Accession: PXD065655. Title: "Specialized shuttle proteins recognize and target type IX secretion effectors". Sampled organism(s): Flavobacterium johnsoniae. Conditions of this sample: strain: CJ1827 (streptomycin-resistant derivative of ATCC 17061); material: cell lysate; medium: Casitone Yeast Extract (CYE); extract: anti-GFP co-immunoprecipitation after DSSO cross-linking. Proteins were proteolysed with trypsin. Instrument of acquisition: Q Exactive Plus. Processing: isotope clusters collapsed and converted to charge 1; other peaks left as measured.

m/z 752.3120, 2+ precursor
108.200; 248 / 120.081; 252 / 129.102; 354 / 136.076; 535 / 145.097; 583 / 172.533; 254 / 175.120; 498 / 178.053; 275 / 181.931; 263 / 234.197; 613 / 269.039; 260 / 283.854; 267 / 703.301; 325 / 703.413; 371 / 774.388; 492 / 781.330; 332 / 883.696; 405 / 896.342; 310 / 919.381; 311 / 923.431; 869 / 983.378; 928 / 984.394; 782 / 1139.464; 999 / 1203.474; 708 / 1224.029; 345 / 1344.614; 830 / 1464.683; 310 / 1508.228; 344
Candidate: TAQGYSDDSM[Oxidation]WAR (probable)
Elemental formula: C62H90N18O24S
Share of listed intensity explained: 30%
Bonds covered: 5 of 12
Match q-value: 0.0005
Stretches of unproven order: T1-Q3, G4-Y5, D8-A12
Fragment ions: y1 175.120 | y6 781.330 | y7 896.342 | y8 983.378 | y10 1203.474 | a2 145.097 | Imm-Y 136.076